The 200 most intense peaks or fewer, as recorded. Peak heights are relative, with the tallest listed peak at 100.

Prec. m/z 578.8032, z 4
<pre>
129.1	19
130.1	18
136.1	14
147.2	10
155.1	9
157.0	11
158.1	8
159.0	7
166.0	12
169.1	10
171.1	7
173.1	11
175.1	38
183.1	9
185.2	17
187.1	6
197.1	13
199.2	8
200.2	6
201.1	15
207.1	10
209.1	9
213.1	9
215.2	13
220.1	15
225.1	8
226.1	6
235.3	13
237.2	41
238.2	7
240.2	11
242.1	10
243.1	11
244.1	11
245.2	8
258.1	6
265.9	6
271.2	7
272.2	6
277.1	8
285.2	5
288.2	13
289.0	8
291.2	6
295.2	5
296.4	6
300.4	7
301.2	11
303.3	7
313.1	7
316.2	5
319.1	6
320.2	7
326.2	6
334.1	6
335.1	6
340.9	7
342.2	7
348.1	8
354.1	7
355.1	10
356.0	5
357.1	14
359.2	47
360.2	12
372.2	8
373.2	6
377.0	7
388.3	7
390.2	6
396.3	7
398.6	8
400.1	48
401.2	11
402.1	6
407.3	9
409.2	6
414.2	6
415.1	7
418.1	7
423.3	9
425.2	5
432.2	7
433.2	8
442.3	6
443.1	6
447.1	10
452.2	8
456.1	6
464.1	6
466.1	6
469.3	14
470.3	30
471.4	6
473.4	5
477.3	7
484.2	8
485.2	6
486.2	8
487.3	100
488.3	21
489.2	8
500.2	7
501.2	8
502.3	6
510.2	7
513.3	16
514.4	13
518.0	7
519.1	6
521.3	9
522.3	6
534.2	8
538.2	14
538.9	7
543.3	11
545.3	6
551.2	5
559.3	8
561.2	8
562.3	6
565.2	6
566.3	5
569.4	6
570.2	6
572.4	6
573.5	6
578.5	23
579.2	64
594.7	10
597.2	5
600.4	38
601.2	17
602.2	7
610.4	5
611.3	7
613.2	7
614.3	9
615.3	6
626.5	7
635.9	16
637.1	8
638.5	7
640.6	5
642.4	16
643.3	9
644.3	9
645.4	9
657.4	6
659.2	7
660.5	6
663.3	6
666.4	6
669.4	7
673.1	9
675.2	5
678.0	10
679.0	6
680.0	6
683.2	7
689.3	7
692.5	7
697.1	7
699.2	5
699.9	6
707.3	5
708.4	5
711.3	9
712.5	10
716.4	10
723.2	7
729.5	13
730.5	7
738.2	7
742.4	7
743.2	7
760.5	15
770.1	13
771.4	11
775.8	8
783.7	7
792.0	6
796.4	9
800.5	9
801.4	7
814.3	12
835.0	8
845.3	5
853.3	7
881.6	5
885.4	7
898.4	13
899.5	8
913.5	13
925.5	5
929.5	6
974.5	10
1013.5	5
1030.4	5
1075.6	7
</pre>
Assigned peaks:
  175.1 y1
  288.2 y2
  359.2 y3
  487.3 y4
  600.4 y5
  729.5 y6
  800.5 y7
  929.5 y8
  771.4 y13++
  237.2 b2
  400.1 b3
  513.3 b4
  642.4 b5
  898.4 b7
  469.3 y4-H2O
  470.3 y4-NH3
  209.1 a2
  372.2 a3
  136.1 immonium Y
  360.2 y3 isotope
  401.2 b3 isotope
  471.4 y4-NH3 isotope
  488.3 y4 isotope
  601.2 y5 isotope
  643.3 b5 isotope
  730.5 y6 isotope
  899.5 b7 isotope
Possible identities:
1. VHYLEQQNKEIEAEIQALR isolated at M+1 - weak
2. LEES(+79.97)YKKQLALEAELQAIR - very weak
3. LEESY(+79.97)KKQLALEAELQAIR - very weak
Precursor neutral mass: 2311.184 Da (M+1 peak)

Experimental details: The sample originates from Mus musculus. Conditions of this sample: material: spinal cord lysate; extract: SDS-PAGE gel slice, in-gel trypsin digest. The mass spectrometer used for acquisition was Orbitrap Fusion Lumos. Fragment masses are of low resolution, good to about 0.5 m/z.